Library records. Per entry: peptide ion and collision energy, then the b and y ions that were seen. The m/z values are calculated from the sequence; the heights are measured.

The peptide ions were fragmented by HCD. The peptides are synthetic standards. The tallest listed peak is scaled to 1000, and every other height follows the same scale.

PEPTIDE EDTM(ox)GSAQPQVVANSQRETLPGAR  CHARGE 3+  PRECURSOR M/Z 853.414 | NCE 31
175.119: 30 y1
245.077: 30 b2
346.124: 50 b3
400.230: 50 y4
493.160: 20 b4
557.802: 80 y10^2
614.362: 20 y6
614.823: 20 y11^2
650.342: 80 y12^2
699.876: 110 y13^2
749.410: 50 y14^2
813.440: 30 y15^2
861.966: 1000 y16^2
925.995: 190 y17^2
961.514: 210 y18^2
1005.030: 90 y19^2
1033.541: 360 y20^2
1107.058: 30 y21^2

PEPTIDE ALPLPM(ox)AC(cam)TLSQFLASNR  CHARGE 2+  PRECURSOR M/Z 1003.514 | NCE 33
175.119: 60 y1
185.128: 50 b2
282.181: 280 b3
289.162: 40 y2
376.194: 130 y3
395.265: 30 b4
447.231: 150 y4
560.315: 100 y5
707.383: 100 y6
806.385: 1000 y14^2
835.442: 80 y7
862.927: 40 y15^2
911.453: 130 y16^2
922.474: 240 y8
1035.558: 110 y9
1136.606: 140 y10
1296.636: 140 y11
1367.674: 180 y12
1514.709: 10 y13
1611.762: 100 y14

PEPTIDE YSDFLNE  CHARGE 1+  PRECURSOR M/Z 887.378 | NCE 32
148.060: 30 y1
251.103: 160 b2
262.103: 260 y2
366.130: 1000 b3
375.187: 120 y3
513.198: 250 b4
626.282: 90 b5

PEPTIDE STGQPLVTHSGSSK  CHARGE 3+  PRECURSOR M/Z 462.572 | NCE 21
161.092: 140 y3^2
189.087: 250 b2
352.172: 20 y7^2
374.167: 80 b4
401.706: 10 y8^2
458.248: 20 y9^2
465.230: 10 y5
506.775: 1000 y10^2
570.804: 30 y11^2
599.315: 810 y12^2
602.289: 20 y6
649.839: 50 y13^2
703.337: 50 y7
802.405: 40 y8
915.489: 10 y9
1012.542: 70 y10

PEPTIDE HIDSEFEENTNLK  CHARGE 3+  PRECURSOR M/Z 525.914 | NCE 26
147.113: 130 y1
251.150: 130 b2
260.197: 80 y2
365.164: 20 b6^2
366.177: 70 b3
374.240: 80 y3
424.211: 20 y7^2
453.209: 140 b4
475.287: 160 y4
497.746: 70 y8^2
582.252: 1000 b5
589.330: 380 y5
601.752: 40 b10^2
715.315: 20 b12^2
718.373: 720 y6
729.320: 590 b6
847.416: 380 y7
858.363: 180 b7
987.405: 40 b8
994.484: 50 y8

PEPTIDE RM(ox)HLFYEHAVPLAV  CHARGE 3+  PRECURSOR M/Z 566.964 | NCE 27
118.086: 230 y1
189.123: 180 y2
399.260: 60 y4
565.764: 160 b8^2
601.282: 490 b9^2
650.816: 1000 b10^2
699.343: 90 b11^2
755.885: 350 b12^2
791.403: 160 b13^2
993.461: 20 b7
1300.625: 30 b10

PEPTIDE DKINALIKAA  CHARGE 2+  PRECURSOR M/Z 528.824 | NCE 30
161.092: 520 y2
244.129: 890 b2
289.187: 1000 y3
357.213: 620 b3
402.271: 290 y4
448.782: 50 b8^2
471.256: 70 b4
471.311: 340 y9^2
484.300: 670 b9^2
515.355: 170 y5
542.293: 220 b5
586.392: 240 y6
655.377: 500 b6
700.435: 740 y7
768.461: 870 b7
813.519: 620 y8
896.556: 150 b8

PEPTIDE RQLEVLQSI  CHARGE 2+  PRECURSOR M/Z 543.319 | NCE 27
132.102: 210 y1
219.134: 650 y2
313.685: 60 b5^2
347.193: 100 y3
370.227: 160 b6^2
398.251: 30 b3
434.256: 60 b7^2
460.277: 30 y4
477.772: 150 b8^2
527.294: 210 b4
626.362: 830 b5
739.446: 870 b6
867.505: 1000 b7
954.537: 180 b8

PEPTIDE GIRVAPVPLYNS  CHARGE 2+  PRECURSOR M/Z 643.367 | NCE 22
220.093: 170 y2
327.214: 10 b3
383.156: 130 y3
395.750: 140 b8^2
426.282: 10 b4
452.292: 130 b9^2
497.319: 90 b5
533.824: 260 b10^2
590.846: 170 b11^2
593.293: 650 y5
693.441: 1000 b7
789.414: 50 y7
860.451: 10 y8
903.577: 440 b9
1066.641: 320 b10

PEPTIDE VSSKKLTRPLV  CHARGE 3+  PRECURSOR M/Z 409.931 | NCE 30
118.086: 50 y1
187.108: 40 b2
328.223: 40 y3
413.779: 50 y7^2
450.785: 20 b8^2
477.827: 90 y8^2
484.324: 50 y4
499.311: 20 b9^2
521.343: 160 y9^2
555.853: 120 b10^2
564.859: 1000 y10^2
585.372: 220 y5
698.456: 290 y6
826.551: 240 y7
954.646: 20 y8

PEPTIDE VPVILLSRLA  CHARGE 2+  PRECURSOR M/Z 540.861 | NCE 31
197.128: 850 b2
203.139: 20 y2
296.197: 340 b3
359.240: 50 y3
393.266: 10 y7^2
409.281: 180 b4
439.795: 90 b8^2
446.272: 300 y4
491.326: 840 y9^2
496.337: 40 b9^2
522.365: 80 b5
559.356: 620 y5
635.449: 20 b6
672.440: 920 y6
785.524: 1000 y7
878.582: 20 b8
884.593: 560 y8
981.646: 170 y9